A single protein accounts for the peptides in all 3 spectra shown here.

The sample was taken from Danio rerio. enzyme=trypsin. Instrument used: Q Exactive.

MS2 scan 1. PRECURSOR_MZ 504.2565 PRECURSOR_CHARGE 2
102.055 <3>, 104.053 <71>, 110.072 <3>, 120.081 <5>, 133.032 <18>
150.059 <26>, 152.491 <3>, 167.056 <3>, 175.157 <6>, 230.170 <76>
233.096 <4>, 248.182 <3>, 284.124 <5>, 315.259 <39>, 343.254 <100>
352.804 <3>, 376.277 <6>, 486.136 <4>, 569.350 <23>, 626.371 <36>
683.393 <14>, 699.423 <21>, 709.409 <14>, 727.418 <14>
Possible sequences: {"[+229.1629]-LPEGTMM": 0.98}
Fragment matches:
E immonium: 102.06
M immonium: 104.05
y1: 150.06
intact tag: 230.17
int(TM): 233.10
int(PEG): 284.12
a1: 315.26
b1: 343.25
b3: 569.35
b4: 626.37
a5: 699.42
b5-H2O: 709.41
b5: 727.42

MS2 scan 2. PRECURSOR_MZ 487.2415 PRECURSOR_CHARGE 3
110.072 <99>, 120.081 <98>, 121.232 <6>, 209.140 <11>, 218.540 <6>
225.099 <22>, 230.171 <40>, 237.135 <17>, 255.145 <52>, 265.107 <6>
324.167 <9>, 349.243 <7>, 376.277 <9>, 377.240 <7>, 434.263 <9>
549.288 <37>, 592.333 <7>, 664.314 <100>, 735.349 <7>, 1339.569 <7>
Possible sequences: {"[+229.1629]-FGDDAFSHVHV": 0.99}
Fragment matches:
H immonium: 110.07
F immonium: 120.08
int(SH): 225.10
intact tag: 230.17
y2-H2O: 237.14
y2: 255.15
int(SHV): 324.17
a1: 349.24
b1: 377.24
b2: 434.26
b3: 549.29
b4: 664.31
b5: 735.35

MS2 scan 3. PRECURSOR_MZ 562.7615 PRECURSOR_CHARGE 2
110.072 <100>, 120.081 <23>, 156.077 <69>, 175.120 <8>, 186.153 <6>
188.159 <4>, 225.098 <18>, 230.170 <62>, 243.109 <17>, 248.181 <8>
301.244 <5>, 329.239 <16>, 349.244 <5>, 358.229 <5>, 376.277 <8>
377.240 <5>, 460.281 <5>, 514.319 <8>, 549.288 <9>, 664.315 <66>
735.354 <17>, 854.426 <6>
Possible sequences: {"[+229.1629]-FGDDAFSH": 0.99}
Fragment matches:
H immonium: 110.07
F immonium: 120.08
y1: 156.08
y2-H2O: 225.10
intact tag: 230.17
y2: 243.11
a1: 349.24
b1: 377.24
b3: 549.29
b4: 664.32
b5: 735.35

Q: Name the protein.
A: Galectin (lgals2b, A0AB32TSX7).

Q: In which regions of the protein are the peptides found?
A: LPEGTMM (102-108), FGDDAFSH (114-121), FGDDAFSHVHV (114-124).

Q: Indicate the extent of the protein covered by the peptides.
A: The covered part amounts to 18 of 136 residues (13%).